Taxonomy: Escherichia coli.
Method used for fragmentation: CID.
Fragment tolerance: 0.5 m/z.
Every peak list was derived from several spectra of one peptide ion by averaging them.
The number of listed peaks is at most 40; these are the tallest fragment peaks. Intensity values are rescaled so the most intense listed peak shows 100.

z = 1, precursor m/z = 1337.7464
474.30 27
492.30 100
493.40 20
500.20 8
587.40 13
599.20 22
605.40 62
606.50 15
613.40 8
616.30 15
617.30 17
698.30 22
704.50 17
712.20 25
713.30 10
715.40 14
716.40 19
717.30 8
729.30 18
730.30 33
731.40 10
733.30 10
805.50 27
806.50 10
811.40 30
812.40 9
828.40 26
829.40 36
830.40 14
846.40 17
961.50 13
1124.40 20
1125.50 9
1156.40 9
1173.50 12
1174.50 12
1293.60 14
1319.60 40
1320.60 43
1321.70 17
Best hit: VNYGVTVLPTFK (confident)
PTMs: none
Chemical formula: C64H100N14O17
Theoretical neutral mass: 1336.7391 Da
Explained intensity: 51%
Cleavages seen: 5 of 11
Protein match: Maltose/maltodextrin-binding periplasmic protein (malE, P0AEX9)
Organism: Escherichia coli
Annotated peaks:
y4: 492.30
y5: 605.40
b8-NH3: 829.40
y7: 805.50
y4-H2O: 474.30
b8-H2O: 828.40
y4 isotope: 493.40
b8: 846.40
y6: 704.50
y5 isotope: 606.50
b6-H2O: 616.30
b7-H2O: 715.40
b8-NH3 isotope: 830.40
y9: 961.50
y5-H2O: 587.40
b7: 733.30
y7 isotope: 806.50